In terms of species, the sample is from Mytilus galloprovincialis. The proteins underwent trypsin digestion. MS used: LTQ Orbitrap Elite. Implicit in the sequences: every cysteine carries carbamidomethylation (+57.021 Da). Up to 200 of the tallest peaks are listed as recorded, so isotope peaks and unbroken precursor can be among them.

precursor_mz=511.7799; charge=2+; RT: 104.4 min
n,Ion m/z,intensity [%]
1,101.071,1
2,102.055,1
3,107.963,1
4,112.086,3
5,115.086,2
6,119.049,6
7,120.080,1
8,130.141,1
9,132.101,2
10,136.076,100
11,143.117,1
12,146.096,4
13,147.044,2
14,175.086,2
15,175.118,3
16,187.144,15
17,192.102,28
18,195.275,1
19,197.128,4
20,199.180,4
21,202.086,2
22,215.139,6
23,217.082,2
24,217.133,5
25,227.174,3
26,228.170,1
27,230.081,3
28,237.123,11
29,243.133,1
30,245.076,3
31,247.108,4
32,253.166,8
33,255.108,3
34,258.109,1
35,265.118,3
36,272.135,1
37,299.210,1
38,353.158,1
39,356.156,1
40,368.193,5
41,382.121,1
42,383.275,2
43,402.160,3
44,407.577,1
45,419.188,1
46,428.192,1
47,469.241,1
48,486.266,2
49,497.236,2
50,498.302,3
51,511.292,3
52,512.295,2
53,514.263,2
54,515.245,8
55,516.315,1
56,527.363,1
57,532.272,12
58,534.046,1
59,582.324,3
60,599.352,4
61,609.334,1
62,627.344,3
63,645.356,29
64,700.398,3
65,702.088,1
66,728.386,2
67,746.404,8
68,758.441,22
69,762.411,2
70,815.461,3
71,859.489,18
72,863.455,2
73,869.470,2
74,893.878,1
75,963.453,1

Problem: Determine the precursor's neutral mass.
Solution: 1021.545 Da, from (m/z − 1.00728) × 2.

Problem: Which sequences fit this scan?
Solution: YTILRDEL (high, 99%)

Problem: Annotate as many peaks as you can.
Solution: 132.101 y1, 532.272 y4, 645.356 y5, 758.441 y6, 859.489 y7, 265.118 b2, 762.411 b6, 243.133 y2-H2O, 514.263 y4-H2O, 515.245 y4-NH3, 627.344 y5-H2O, 247.108 b2-H2O, 237.123 a2, 187.144 TI-CO internal, 197.128 TI-H2O internal, 199.180 IL-CO internal, 215.139 TI internal, 217.082 DE-CO internal, 227.174 IL internal, 245.076 DE internal, 272.135 RD internal, 383.275 ILR internal, 498.302 ILRD internal, 102.055 Imm-E, 112.086 Imm-R-NH3, 136.076 Imm-Y

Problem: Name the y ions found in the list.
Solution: y1, y4, y5, y6 and y7.

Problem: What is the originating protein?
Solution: Endoplasmic reticulum resident protein 44 (MGAL_10B003642, A0A8B6H228), residues 419 to 426.

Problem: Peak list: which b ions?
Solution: b2 and b6.

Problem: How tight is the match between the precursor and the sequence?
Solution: The deviation from the calculated m/z of 511.7795 is +0.8 ppm.